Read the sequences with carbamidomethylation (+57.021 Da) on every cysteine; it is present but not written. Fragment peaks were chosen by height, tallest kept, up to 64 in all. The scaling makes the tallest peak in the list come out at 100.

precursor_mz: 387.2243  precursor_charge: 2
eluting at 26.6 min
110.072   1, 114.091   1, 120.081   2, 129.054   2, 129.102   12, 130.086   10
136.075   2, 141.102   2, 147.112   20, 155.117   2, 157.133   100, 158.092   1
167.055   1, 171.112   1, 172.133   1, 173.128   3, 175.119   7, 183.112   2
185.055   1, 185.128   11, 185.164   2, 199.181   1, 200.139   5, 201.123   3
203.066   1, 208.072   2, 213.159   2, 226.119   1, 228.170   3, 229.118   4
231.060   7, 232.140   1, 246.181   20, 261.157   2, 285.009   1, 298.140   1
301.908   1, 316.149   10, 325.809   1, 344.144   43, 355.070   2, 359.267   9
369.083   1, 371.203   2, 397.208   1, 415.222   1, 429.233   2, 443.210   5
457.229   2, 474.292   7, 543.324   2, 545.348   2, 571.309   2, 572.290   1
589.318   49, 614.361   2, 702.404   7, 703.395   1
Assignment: AIDDLVK (near certain)
PTMs: none
Monoisotopic mass: 772.4331 Da
Fragment ions: 147.112 [y1 +K], 246.181 [y2 +V], 359.267 [y3 +L], 474.292 [y4 +D], 589.318 [y5 +D], 702.404 [y6 +I], 185.128 [b2 +AI], 129.102 [y1-H2O], 130.086 [y1-NH3], 228.170 [y2-H2O], 571.309 [y5-H2O], 572.290 [y5-NH3], 157.133 [a2], 185.164 [int. LV-CO], 201.123 [int. ID-CO], 203.066 [int. DD-CO], 213.159 [int. LV], 229.118 [int. ID], 231.060 [int. DD], 344.144 [int. IDD], 443.210 [int. DDLV], 457.229 [int. IDDL]

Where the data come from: The digestion used trypsin. Instrument = Q Exactive; fragmentation = HCD.